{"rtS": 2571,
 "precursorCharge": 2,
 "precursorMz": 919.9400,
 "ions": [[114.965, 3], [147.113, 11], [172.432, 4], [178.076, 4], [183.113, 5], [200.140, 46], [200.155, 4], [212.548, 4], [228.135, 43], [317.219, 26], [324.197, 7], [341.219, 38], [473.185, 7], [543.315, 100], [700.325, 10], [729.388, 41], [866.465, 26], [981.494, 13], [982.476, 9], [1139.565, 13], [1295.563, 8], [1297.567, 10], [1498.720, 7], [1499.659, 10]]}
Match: NLIDEDGTNHWPEGLK with an M+1 precursor
P(correct): 0.50
Alternatives: NLIDEDGTN[Deamidated]HWPEGLK [0.40]
Protein: Ran-binding protein 6 (RANBP6, O60518) | Position in protein: 127-142 | Neutral mass: 1837.865 Da (M+1 peak)
Peak labels, taking the likeliest candidate:
  543.315 y5
  200.140 a2
  228.135 b2
  729.388 y6
  341.219 b3
  317.219 y3
  866.465 y7
  147.113 y1
  700.325 b6
  1295.563 b11
  473.185 internal IDED
  324.197 b3-NH3

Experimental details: The sample was taken from Homo sapiens. The sample was digested using trypsin. Precursor fragmentation: HCD.